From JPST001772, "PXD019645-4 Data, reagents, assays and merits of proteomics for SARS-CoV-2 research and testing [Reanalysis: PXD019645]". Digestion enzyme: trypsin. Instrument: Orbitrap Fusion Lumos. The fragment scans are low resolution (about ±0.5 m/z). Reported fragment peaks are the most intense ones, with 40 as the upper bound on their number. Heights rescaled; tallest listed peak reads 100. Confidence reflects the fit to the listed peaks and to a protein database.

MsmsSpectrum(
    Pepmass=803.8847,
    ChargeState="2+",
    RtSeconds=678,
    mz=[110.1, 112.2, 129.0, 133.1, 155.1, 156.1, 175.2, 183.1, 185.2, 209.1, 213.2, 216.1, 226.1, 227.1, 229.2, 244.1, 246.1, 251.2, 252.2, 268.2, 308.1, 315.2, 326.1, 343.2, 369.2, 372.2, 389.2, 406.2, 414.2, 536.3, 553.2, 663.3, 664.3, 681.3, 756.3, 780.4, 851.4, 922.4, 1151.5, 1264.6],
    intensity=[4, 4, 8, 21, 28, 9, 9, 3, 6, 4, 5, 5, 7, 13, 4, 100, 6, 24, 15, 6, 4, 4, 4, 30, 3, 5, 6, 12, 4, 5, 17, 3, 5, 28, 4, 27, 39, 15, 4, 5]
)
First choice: DQVLDNAAVQFC(cam)AR
Estimated confidence: near certain, 99%
Other contenders: nothing close
Modifications: carbamidomethylation on C12 | Monoisotopic mass: 1605.7569 Da | Precursor error: -1.3 ppm | Intensity explained: 70% | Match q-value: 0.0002 | Precursor neutral mass: 1605.755 Da | Order not shown by the fragments: D1-Q2, D5-N6, Q10-F11
Explained peaks: 175.2 y1, 246.1 y2, 406.2 y3, 681.3 y5, 780.4 y6, 851.4 y7, 922.4 y8, 1151.5 y10, 1264.6 y11, 244.1 b2, 343.2 b3, 756.3 b7, 229.2 y2-NH3, 389.2 y3-NH3, 536.3 y4-NH3, 663.3 y5-H2O, 664.3 y5-NH3, 226.1 b2-H2O, 227.1 b2-NH3, 326.1 b3-NH3, 216.1 a2, 315.2 a3, 553.2 y4 or b5-H2O